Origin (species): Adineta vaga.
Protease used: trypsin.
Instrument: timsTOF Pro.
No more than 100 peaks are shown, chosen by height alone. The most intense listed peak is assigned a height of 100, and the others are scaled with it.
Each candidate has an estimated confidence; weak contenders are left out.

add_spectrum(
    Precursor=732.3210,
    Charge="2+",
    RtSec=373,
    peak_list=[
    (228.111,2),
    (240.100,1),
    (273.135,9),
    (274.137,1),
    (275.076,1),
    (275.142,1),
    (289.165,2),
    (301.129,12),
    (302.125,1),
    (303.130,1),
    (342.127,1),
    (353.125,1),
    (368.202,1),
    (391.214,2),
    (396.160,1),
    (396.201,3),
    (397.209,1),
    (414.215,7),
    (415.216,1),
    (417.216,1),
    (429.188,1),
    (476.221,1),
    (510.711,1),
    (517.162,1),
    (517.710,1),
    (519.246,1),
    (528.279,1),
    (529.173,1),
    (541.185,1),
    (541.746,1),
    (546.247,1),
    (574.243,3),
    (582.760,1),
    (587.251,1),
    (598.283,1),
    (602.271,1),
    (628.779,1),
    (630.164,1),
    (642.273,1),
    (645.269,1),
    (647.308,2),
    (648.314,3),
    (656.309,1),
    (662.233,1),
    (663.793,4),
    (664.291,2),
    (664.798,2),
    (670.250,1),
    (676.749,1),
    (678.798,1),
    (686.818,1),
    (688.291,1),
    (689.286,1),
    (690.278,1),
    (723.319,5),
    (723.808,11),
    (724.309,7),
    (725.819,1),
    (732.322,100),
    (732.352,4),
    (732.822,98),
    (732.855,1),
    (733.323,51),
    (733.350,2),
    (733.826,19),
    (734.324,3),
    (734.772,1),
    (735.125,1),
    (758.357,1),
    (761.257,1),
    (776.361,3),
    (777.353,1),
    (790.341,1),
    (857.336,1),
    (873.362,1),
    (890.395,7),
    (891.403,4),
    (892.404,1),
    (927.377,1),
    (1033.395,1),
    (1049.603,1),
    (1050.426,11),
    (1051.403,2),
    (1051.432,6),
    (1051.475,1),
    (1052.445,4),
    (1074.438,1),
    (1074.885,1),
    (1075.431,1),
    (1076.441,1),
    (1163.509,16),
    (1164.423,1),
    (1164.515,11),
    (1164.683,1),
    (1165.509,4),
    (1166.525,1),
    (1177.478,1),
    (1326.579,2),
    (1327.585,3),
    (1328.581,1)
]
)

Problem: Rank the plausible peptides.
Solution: HYIC(cam)NEQETNR (confidence 99%)

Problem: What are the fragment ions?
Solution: 289.165 -> y2 | 519.246 -> y4 | 647.308 -> y5 | 776.361 -> y6 | 890.395 -> y7 | 1050.426 -> y8 | 1163.509 -> y9 | 1326.579 -> y10 | 663.793 -> y10²⁺ | 301.129 -> b2 | 414.215 -> b3 | 574.243 -> b4 | 688.291 -> b5 | 1074.438 -> b8 | 645.269 -> b10²⁺ | 758.357 -> y6-H2O | 873.362 -> y7-NH3 | 1033.395 -> y8-NH3 | 396.201 -> b3-H2O | 927.377 -> b7-H2O | 273.135 -> a2 | 546.247 -> a4 | 723.319 -> prec-H2O²⁺ | 723.808 -> prec-NH3²⁺ | 732.322 -> prec²⁺ | 274.137 -> a2 M+1 | 415.216 -> b3 M+1 | 664.291 -> y10²⁺ M+1 | 664.798 -> y10²⁺ M+2 | 724.309 -> prec-NH3²⁺ M+1 | 732.822 -> prec²⁺ M+1 | 733.323 -> prec²⁺ M+2 | 733.826 -> prec²⁺ M+3 | 891.403 -> y7 M+1 | 892.404 -> y7 M+2 | 1051.432 -> y8 M+1 | 1052.445 -> y8 M+2 | 1164.515 -> y9 M+1 | 1165.509 -> y9 M+2